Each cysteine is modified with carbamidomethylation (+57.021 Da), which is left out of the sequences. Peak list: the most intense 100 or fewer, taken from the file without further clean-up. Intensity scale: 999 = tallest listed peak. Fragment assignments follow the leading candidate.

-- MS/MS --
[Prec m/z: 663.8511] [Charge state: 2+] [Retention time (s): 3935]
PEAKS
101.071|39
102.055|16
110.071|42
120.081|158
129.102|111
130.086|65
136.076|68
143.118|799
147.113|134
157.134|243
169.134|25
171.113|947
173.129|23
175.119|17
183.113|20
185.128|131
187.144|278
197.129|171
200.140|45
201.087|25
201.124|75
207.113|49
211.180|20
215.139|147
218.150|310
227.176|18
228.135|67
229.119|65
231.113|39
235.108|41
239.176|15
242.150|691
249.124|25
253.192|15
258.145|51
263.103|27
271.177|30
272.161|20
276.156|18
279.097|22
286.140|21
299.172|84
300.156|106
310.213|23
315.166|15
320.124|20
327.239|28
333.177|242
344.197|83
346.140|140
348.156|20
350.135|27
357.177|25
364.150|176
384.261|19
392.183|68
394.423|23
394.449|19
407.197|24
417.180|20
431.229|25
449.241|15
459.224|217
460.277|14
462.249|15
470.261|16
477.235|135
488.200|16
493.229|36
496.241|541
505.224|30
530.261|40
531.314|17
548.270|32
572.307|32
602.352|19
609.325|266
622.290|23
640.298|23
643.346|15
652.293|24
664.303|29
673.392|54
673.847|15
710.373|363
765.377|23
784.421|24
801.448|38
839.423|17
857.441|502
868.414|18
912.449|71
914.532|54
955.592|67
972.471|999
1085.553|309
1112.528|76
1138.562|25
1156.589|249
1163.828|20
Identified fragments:
y1 +K	147.113
y2 +A	218.150
y3 +D	333.177
y4 +Y	496.241
y5 +I	609.325
y6 +T	710.373
y7 +F	857.441
y8 +D	972.471
y9 +L	1085.553
y10 +A	1156.589
b2 +GL	171.113
b3 +A	242.150
b5 +LD	470.261
y1-H2O	129.102
y1-NH3	130.086
y2-H2O	200.140
y2-NH3	201.124
y3-H2O	315.166
y7-H2O	839.423
a2	143.118
internal-LA-CO	157.134
internal-LA	185.128
internal-LD	229.119
internal-FT-H2O	231.113
internal-DF-CO	235.108
internal-FT	249.124
internal-DF	263.103
internal-YD	279.097
internal-ALD	300.156
internal-DFT-H2O	346.140
internal-YDA	350.135
internal-DFT	364.150
internal-IYD	392.183
internal-LDFT	477.235
internal-TIYD	493.229
imm. F	120.081
imm. Y	136.076
Rank 1: GLALDFTIYDAK
ID confidence: 0.99
Calculated monoisotopic mass: 1325.6867 Da
Error: +0.7 ppm
Share of listed intensity explained: 76%
Bonds covered: 10 of 11
Precursor neutral mass: 1325.688 Da
Order not shown by the fragments: G1-L2
Probable second peptide in the scan: TLAEFLFNDEK, 2+, precursor 663.83. Ions: b2 215.139, y2 276.156, y4 505.224, y5 652.293, y6 765.377, y7 912.449, y9 1112.528

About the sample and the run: The sample was digested using trypsin. The peptides were measured on Q Exactive.